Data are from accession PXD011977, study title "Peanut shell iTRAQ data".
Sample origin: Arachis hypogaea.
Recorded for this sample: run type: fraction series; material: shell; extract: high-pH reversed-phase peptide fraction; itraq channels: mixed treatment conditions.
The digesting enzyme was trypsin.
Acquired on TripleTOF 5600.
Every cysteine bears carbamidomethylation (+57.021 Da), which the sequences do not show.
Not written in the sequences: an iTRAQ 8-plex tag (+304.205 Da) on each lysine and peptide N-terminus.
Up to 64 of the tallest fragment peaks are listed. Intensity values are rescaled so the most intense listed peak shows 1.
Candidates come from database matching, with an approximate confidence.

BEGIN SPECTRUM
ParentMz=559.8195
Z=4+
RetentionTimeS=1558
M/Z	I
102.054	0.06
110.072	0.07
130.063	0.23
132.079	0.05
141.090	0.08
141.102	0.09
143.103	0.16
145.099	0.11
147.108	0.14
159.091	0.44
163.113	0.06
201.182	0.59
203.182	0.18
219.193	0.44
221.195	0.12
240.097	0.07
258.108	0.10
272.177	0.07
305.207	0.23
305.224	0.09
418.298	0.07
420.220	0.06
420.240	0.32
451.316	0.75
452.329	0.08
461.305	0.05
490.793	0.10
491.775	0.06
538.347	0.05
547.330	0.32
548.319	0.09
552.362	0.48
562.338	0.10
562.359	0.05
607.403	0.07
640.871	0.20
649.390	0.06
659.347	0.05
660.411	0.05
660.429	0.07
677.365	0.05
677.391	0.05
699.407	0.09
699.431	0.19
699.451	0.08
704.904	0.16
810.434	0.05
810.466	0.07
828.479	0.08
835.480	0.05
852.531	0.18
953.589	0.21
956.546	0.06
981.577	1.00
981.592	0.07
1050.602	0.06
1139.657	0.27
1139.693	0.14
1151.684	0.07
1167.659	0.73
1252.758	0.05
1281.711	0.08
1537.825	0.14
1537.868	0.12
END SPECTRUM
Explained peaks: 451.32 y(1), 552.36 y(2), 699.43 y(3), 828.48 y(4), 956.55 y(5), 420.24 b(1), 852.53 b(2), 981.58 b(3), 1167.66 b(4), 640.87 b(5)(2+), 704.90 b(6)(2+), 1537.87 b(7), 810.47 y(4)-H2O, 953.59 a(3), 1139.66 a(4), 240.10 internal QE-H2O, 258.11 internal QE, 102.05 imm E, 159.09 imm W
Likeliest peptide: DKEWIQEFTK
Chance of being right: 99%
Formula: C82[13C]21H162N23[15N]3O28 | Precursor error: -8.0 ppm | Share of listed intensity explained: 52% | Neutral mass: 2235.249 Da